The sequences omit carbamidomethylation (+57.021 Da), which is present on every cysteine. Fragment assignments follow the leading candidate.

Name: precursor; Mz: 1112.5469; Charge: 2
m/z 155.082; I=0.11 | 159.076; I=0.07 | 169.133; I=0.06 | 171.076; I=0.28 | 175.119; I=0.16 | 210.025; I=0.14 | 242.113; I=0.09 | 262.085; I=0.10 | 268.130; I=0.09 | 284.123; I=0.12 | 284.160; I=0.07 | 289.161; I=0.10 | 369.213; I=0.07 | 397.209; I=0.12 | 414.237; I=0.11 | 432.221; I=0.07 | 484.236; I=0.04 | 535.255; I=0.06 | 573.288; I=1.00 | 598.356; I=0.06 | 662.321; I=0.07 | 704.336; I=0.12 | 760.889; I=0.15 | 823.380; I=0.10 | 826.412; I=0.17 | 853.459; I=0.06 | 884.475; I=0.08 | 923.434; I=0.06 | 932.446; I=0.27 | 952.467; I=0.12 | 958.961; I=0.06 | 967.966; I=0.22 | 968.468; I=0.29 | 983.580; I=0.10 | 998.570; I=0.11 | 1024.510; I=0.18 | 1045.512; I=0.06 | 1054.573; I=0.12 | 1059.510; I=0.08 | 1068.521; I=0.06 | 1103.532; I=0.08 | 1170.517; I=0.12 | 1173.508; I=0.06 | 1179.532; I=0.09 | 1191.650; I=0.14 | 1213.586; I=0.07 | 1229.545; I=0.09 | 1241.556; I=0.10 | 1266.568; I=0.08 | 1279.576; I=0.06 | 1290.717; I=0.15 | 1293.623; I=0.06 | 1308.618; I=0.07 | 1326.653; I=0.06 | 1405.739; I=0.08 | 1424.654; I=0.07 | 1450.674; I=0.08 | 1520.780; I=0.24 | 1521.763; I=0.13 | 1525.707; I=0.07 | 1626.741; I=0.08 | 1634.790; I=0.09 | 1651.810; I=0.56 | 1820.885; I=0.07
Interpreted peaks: {"159.076": "y2-H2O", "284.123": "int PN(deam)A", "397.209": "b4-NH3", "414.237": "b4", "573.288": "y6", "598.356": "b6", "704.336": "y7", "760.889": "b15 2+", "826.412": "b16 2+", "884.475": "b9", "923.434": "b18-H2O 2+", "932.446": "b18 2+", "958.961": "b19-H2O 2+", "967.966": "b19 2+", "968.468": "b19 2+ isotope", "1024.510": "b20 2+", "1054.573": "b11", "1059.510": "b21-NH3 2+", "1103.532": "precursor-H2O 2+", "1170.517": "y11", "1191.650": "b12", "1241.556": "y12", "1290.717": "b13", "1405.739": "b14", "1520.780": "b15", "1525.707": "y15", "1626.741": "y16", "1634.790": "b16-NH3", "1651.810": "b16"}
Suggested sequence: KVADALTNAVAHVDDMPN(deam)ALSA (almost certain)
Modified residues: deamidation on N18
Theoretical neutral mass: 2223.0841 Da
Precursor error: -2.2 ppm
Explained intensity: 62%
From protein: Hemoglobin subunit alpha (HBA1, P69905)
Species: Homo sapiens
Observed mass: 2223.079 Da

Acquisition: Sample species: Homo sapiens. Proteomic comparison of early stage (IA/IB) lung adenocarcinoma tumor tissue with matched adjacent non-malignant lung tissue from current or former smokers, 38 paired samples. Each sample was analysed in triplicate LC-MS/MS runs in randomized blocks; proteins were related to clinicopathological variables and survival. The sample: material: lung tissue; clinical group: adjacent non-malignant lung tissue; method: nanoLC-MS/MS, Q Exactive Plus, data-dependent, label-free. The fragmentation method was HCD.